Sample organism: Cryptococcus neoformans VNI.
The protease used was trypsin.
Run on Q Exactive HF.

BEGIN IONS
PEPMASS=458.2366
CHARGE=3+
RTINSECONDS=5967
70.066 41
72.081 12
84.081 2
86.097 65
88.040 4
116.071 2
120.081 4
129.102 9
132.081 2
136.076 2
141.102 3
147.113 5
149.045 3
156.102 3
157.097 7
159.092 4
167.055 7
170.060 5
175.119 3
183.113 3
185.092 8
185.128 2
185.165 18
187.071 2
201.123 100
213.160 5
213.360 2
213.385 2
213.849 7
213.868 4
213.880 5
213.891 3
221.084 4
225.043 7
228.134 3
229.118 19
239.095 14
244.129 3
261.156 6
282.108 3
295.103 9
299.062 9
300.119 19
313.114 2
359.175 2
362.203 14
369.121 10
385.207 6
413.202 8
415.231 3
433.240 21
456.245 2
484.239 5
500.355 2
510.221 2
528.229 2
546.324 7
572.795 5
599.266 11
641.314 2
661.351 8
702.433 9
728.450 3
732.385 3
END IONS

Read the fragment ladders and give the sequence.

Precursor m/z 458.2366 at 3+ works out to 1371.688 Da neutral mass.

y series from the C-terminal end, starting value H2O + H+ (19.018):
y1 147.113: +128.095 = K
y2 261.156: +114.043 = N
y3 362.203: +101.047 = T
y4 433.240: +71.037 = A
y5 546.324: +113.084 = L/I
y6 661.351: +115.027 = D
y7 732.385: +71.034 = A
Interval from the last y ion to the full peptide (MH+): 640.31 = a gap (residues unknown)

b series from the N-terminal end, starting value H+ (1.007):
b2 229.118: +228.111 = a gap, perhaps D + L/I, or E + V, or M + P
b4 413.202: +184.084 = a gap, perhaps P + S
b5 528.229: +115.027 = D
b6 641.314: +113.085 = L/I

Combined: (228.111 Da)(184.084 Da)DLADLATNK. These steps give only the mass of each gap. Each L may be isoleucine.

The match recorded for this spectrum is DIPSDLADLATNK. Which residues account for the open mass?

228.111 = DI (calculated 228.111)
184.084 = PS (calculated 184.085)
The whole peptide comes to 1371.688 Da, against 1371.688 measured.

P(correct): 99%
Assignments:
- y1, 147.113
- y2, 261.156
- y3, 362.203
- y4, 433.240
- y5, 546.324
- y6, 661.351
- y7, 732.385
- y11++, 572.795
- b2, 229.118
- b4, 413.202
- b5, 528.229
- b6, 641.314
- y1-H2O, 129.102
- y2-NH3, 244.129
- y4-H2O, 415.231
- b5-H2O, 510.221
- a1, 88.040
- a2, 201.123
- a4, 385.207
- int PS-CO, 157.097
- int PS, 185.092
- int LA, 185.128
- int AD, 187.071
- int PSD-H2O, 282.108
- int PSD, 300.119
- int PSDLA, 484.239
- int PSDLAD, 599.266
- imm P, 70.066
- imm K-NH3, 84.081
- imm L/I, 86.097